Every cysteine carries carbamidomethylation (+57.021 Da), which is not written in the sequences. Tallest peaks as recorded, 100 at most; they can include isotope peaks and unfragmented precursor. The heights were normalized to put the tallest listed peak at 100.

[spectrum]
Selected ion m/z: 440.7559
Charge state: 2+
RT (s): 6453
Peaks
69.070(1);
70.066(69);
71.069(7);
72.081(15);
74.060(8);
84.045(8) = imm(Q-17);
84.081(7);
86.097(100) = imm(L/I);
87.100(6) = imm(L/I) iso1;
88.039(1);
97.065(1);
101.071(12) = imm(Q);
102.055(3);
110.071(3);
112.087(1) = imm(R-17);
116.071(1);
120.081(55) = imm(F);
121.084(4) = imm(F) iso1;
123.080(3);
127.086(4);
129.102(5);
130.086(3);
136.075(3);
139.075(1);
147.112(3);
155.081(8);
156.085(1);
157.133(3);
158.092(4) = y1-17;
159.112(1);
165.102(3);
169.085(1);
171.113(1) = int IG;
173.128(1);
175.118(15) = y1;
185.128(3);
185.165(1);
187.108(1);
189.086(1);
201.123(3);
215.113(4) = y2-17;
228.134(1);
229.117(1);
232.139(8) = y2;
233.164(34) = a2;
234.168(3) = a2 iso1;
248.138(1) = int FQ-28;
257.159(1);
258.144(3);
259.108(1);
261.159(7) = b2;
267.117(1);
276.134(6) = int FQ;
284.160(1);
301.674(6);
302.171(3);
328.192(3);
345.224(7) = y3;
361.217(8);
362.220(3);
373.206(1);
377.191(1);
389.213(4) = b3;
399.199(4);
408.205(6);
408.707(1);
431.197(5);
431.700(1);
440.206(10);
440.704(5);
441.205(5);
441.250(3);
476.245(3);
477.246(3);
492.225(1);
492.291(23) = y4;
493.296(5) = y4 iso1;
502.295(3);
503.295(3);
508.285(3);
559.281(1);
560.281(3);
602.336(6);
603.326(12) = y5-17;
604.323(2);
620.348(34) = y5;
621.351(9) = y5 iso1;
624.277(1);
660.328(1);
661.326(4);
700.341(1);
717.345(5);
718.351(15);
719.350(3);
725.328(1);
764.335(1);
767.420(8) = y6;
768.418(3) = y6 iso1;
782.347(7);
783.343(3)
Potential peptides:
1. LFQFIGR (0.99)
Molecular formula: C43H65N11O9
Calculated monoisotopic mass: 879.4967 Da
Precursor mass error: +0.7 ppm
Bonds covered: 6 of 6
Protein: Vacuolar protein sorting-associated protein 18 homolog (Vps18, Q8R307)
Position in protein: 228-234
Precursor neutral mass: 879.497 Da
Stretches of unproven order: none

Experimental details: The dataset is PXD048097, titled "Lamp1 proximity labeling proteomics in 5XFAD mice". Material from Mus musculus was analysed. Digestion protease: trypsin. Mass spectrometer Q Exactive, fragmentation HCD.